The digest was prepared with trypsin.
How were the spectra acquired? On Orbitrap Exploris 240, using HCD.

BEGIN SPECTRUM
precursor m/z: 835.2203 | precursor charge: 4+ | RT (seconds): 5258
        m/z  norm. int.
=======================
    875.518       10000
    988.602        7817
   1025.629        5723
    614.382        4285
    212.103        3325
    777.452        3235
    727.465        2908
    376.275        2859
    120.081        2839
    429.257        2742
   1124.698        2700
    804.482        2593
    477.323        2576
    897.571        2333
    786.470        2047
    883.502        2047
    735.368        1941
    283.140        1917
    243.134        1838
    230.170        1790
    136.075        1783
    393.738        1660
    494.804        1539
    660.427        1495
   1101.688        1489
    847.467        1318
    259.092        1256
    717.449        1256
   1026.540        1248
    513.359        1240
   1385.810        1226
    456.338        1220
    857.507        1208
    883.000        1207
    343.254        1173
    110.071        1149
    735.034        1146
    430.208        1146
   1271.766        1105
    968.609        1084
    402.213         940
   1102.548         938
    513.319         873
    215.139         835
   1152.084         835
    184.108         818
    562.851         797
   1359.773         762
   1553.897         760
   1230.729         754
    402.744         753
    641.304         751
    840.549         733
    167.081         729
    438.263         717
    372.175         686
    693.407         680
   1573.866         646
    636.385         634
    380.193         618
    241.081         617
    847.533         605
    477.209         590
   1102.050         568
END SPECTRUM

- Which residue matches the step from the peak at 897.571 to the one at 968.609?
  They sit 71.038 apart, and that matches alanine (A) (residue mass 71.037).

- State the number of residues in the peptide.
  A total of 28 residues.

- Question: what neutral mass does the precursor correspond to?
  (m/z − 1.00728) × 4 = 3336.852 Da.

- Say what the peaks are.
  875.518  b(7)
988.602  b(8)
1025.629  y(8)
614.382  y(3)
212.103  int PN
777.452  y(13)++
727.465  y(4)
376.275  y(1)
120.081  F immonium
1124.698  y(9)
804.482  b(6)
477.323  y(2)
897.571  y(6)
786.470  b(6)-H2O
883.502  y(15)++ M+1
283.140  int NPA
243.134  int LE
230.170  tag ion
660.427  b(4)
1101.688  b(9)
259.092  int EE
717.449  b(5)
513.359  b(3)
1385.810  y(11)
456.338  b(2)
857.507  b(7)-H2O
883.000  y(15)++
343.254  b(1)
110.071  H immonium
430.208  int PANF
1271.766  y(10)
968.609  y(7)
513.319  y(8)++
215.139  int LE-CO
184.108  int PN-CO
562.851  y(9)++
1359.773  b(11)
1553.897  y(13)
1230.729  b(10)
641.304  int PNPANF
840.549  y(5)
372.175  int LEE
693.407  y(11)++
1573.866  b(13)
636.385  y(10)++
380.193  int PNPA
241.081  int EE-H2O

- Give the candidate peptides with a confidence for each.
  [TMT6plex]-IIGFGSALLEEVDPNPANFVGAGIIHTK[TMT6plex], almost certain, 99%